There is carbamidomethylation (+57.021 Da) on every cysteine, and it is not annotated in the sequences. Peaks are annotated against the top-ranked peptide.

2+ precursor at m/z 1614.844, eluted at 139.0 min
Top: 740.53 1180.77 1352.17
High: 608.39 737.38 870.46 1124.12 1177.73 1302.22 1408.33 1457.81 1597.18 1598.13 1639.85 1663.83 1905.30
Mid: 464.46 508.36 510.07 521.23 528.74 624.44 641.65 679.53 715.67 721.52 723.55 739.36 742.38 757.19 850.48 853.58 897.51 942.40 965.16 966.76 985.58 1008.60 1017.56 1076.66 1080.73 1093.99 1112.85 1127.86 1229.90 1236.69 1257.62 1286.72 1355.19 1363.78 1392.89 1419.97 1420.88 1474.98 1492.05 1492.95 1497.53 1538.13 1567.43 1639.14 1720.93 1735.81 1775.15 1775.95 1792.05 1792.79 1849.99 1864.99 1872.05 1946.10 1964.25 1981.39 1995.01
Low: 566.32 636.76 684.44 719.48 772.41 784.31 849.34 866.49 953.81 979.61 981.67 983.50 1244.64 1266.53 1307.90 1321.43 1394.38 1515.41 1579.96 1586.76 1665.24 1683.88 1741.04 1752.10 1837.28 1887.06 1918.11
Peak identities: 608.39 y5, 737.38 y6, 850.48 y7, 979.61 y8, 1392.89 y11, 1663.83 y14, 1792.05 y15, 1017.56 y17++, 1236.69 y21++, 1352.17 y23++, 1408.33 y24++, 1457.81 y25++, 1515.41 y26++, 870.46 b8, 983.50 b9, 1080.73 b10, 719.48 y6-H2O, 739.36 b7-H2O, 1177.73 b11-H2O, 1720.93 b16-NH3
Candidate: QADVIMVLLPDEIQGDVYK(+8)NEIEPNLEK(+8)
Probability: 99%
Competing matches: none
Modifications: a heavy SILAC label on K19 and a heavy SILAC label on K28 | Elemental formula: C130[13C]12H230N30[15N]4O48S | Theoretical neutral mass: 3227.6606 Da | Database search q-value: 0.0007 | Protein match: Ketol-acid reductoisomerase (NADP(+)) (ilvC, A6QIQ2) | Protein's organism: Staphylococcus aureus | Measured neutral mass: 3227.673 Da | Order not fixed by the main ion series: Q1-A2, M6-V7, E12-I13, G15-V17, Y18-N20, P24-K28

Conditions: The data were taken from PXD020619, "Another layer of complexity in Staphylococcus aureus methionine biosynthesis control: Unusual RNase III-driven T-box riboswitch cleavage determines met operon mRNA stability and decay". Sample organism: Staphylococcus aureus subsp. aureus str. Newman. Proteolysis: trypsin. Fragmented using CID. Low-resolution MS/MS; allow 0.5 m/z on fragment masses.